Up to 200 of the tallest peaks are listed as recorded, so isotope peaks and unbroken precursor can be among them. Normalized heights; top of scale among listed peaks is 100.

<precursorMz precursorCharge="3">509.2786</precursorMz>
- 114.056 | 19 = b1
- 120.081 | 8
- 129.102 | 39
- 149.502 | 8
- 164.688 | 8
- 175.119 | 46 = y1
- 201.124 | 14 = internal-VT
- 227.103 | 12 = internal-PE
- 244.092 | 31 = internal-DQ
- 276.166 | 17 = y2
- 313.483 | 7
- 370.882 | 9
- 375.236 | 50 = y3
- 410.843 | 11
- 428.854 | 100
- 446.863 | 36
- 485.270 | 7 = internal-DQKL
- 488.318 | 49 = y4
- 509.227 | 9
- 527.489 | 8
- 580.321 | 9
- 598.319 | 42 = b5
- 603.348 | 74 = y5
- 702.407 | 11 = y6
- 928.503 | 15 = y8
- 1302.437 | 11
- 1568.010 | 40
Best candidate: (ac)-ADQKLPEVDLVTR 99%
Elemental formula: C66H112N18O23; Theoretical neutral mass: 1524.8148 Da; Error: -0.5 ppm; Intensity explained: 56%; Cleavages seen: 8 of 12; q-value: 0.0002; Neutral mass: 1524.814 Da

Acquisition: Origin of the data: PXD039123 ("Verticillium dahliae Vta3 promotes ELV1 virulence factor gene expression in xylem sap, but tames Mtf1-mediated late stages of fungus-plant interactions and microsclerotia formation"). Taxonomy: Verticillium dahliae JR2. The study examines how the transcription factor Vta3 of the tomato wilt fungus Verticillium dahliae controls virulence genes and the regulator Mtf1. For proteomics, GFP-Trap pull-downs from the wild type, a free-GFP strain and a Vta3-GFP strain tested whether Mtf1 co-purifies with Vta3. Recorded for this sample: strain: JR2; material: mycelium; medium: potato dextrose medium; time: 5 days growth; extract: GFP-Trap pull-down eluate. The enzyme used for digestion was trypsin. The peptides were measured on Q Exactive HF. Peaks come from MaxQuant's processed lists, in which most multiply charged fragments are given as 1+.